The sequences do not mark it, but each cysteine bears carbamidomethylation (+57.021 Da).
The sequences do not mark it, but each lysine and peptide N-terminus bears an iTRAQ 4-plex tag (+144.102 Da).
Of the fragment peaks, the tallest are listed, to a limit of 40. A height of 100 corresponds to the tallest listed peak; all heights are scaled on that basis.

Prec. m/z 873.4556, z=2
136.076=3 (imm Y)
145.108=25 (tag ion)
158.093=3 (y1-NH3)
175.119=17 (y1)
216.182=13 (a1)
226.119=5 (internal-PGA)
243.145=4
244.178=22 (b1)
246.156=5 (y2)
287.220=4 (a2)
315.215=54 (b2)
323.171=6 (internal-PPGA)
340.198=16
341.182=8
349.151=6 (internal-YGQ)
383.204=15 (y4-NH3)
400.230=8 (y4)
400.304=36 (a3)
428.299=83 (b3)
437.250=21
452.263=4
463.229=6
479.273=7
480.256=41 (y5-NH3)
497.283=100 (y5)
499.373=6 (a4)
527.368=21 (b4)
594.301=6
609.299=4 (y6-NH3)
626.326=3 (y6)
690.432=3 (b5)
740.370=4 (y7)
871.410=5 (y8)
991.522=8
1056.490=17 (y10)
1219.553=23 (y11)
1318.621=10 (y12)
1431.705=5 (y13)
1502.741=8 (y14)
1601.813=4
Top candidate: VALVYGQMNEPPGAR
Posterior probability: 99%
Mods: only the fixed ones; Precursor mass error: -4.9 ppm; Protein's organism: Mus musculus

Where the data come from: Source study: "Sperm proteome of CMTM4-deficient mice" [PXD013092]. The sample originates from Mus musculus. Recorded for this sample: material: sperm; itraq mix: Cmtm4 knockout and wild type. Cleaved with trypsin. What were the spectra measured on? Q Exactive.